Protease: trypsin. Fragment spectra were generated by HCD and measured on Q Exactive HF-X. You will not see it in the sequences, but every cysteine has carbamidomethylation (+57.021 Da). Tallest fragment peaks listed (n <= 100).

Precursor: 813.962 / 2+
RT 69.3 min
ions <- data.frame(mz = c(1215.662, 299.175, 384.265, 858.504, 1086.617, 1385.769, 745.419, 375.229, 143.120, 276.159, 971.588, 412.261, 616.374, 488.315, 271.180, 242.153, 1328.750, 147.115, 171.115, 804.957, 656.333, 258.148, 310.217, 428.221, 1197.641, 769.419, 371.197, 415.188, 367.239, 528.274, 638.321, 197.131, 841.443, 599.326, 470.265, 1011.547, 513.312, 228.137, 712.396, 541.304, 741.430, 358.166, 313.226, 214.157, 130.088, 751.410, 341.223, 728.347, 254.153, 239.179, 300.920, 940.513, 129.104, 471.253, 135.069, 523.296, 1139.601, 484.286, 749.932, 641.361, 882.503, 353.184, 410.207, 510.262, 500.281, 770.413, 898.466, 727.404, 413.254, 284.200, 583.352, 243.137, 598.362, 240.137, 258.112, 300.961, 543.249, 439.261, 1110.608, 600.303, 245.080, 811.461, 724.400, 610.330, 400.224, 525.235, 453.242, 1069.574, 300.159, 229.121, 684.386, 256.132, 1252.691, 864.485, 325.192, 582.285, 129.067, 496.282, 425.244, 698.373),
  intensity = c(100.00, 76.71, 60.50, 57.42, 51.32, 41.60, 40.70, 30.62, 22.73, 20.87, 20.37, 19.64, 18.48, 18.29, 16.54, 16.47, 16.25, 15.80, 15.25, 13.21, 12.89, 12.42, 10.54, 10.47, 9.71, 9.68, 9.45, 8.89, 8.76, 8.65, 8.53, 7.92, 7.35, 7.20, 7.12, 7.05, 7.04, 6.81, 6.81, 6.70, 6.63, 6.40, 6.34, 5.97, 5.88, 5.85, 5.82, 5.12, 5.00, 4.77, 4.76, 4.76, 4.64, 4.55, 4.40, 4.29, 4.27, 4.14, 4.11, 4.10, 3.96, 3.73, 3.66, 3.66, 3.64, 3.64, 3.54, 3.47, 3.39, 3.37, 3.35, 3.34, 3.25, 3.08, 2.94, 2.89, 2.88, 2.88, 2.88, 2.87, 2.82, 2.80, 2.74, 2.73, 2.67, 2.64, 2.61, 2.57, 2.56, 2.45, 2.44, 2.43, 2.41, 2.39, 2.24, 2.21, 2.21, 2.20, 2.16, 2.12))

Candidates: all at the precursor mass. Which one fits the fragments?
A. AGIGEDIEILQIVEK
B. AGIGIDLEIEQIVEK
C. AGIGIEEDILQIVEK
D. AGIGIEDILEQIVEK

D

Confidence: 99%
Fragment assignments: 129.067 b2 | 129.104 y1-H2O | 130.088 y1-NH3 | 143.120 int. GI-CO | 147.115 y1 | 171.115 int. GI | 214.157 a3 | 228.137 int. GIG | 229.121 int. DI | 242.153 b3 | 243.137 int. IE | 245.080 int. ED | 258.112 int. EQ | 258.148 y2-H2O | 271.180 a4 | 276.159 y2 | 284.200 int. IGI | 299.175 b4 | 300.159 int. GIE | 341.223 int. QIV | 353.184 int. LEQ-H2O | 358.166 int. IED | 371.197 int. LEQ | 375.229 y3 | 384.265 a5 | 412.261 b5 | 415.188 int. GIED | 470.265 int. EQIV | 471.253 int. IEDI | 484.286 int. ILEQ | 488.315 y4 | 513.312 a6 | 523.296 b6-H2O | 541.304 b6 | 598.362 y5-H2O | 599.326 y10-H2O^2 | 616.374 y5 | 638.321 b7-H2O | 656.333 b7 | 684.386 y12-H2O^2 | 727.404 y6-H2O | 745.419 y6 | 749.932 y13^2 | 751.410 b8-H2O | 769.419 b8 | 804.957 prec-H2O^2 | 858.504 y7 | 882.503 b9 | 971.588 y8 | 1011.547 b10 | 1086.617 y9 | 1139.601 b11 | 1197.641 y10-H2O | 1215.662 y10 | 1252.691 b12 | 1328.750 y11 | 1385.769 y12